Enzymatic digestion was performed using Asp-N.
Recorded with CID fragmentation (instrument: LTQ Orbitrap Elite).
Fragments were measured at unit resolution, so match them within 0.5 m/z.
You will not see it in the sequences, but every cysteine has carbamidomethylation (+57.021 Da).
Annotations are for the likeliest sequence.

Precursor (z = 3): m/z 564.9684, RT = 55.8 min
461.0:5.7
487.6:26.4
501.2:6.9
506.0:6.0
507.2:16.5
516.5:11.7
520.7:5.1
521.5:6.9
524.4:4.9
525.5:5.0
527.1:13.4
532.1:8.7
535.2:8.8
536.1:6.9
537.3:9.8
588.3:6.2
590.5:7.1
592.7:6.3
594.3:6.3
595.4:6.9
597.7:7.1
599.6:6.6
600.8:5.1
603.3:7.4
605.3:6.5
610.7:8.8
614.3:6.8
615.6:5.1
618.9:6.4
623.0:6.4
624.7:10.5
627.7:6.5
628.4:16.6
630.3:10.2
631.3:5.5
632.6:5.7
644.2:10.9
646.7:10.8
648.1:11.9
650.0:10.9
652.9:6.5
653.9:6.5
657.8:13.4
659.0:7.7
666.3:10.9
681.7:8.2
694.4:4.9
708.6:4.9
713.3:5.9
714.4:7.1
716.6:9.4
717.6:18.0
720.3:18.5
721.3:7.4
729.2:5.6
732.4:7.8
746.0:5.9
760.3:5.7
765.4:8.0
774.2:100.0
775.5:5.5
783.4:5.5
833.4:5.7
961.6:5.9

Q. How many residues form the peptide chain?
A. 14 residues.

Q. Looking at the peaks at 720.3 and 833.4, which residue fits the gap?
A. Gap of 113.1 observed, consistent with residue mass 113.1 for leucine or isoleucine (L/I).

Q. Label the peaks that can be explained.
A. y8^2 487.6 | b13^3 516.5 | b12^2 717.6 | b6 720.3 | b6 M+1 721.3 | y6 732.4 | b13^2 774.2 | b7 833.4 | b8 961.6

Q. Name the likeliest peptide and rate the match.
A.
1. DTFRAELKKSQELQ	near certain, 99%

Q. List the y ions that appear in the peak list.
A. y6 and y8.

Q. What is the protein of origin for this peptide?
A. Mitochondrial import inner membrane translocase subunit tim44 (tim44, O60084), residues 41 to 54.

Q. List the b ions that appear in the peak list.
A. b6, b7, b8, b12 and b13.